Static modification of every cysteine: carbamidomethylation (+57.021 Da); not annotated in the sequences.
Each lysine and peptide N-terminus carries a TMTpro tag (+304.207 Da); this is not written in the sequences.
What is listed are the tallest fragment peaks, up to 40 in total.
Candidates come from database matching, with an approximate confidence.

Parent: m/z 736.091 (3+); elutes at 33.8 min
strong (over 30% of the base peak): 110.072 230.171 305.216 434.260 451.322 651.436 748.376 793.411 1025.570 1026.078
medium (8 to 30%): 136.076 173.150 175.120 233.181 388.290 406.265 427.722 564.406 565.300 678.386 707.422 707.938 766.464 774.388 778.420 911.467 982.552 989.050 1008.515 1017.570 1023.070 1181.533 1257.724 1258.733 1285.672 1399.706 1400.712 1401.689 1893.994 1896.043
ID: EMLDTNKDSLK (prob. 99%)
Mods: only the fixed ones
Monoisotopic mass: 2205.2497 Da
Share of listed intensity explained: 39%
Cleavages seen: 8 of 10
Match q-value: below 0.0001
Organism: Mus musculus
Order not fixed by the main ion series: T5-K7
Explained peaks: 305.216 = whole tag, 406.265 = a1, 434.260 = b1, 451.322 = y1, 564.406 = y2, 565.300 = b2, 651.436 = y3, 678.386 = b3, 766.464 = y4, 778.420 = b8++, 793.411 = b4

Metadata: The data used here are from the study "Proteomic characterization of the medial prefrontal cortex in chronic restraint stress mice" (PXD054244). The sample originates from Mus musculus. Sample conditions: material: medial prefrontal cortex. Proteolysis: trypsin. Spectra from Orbitrap Fusion Lumos.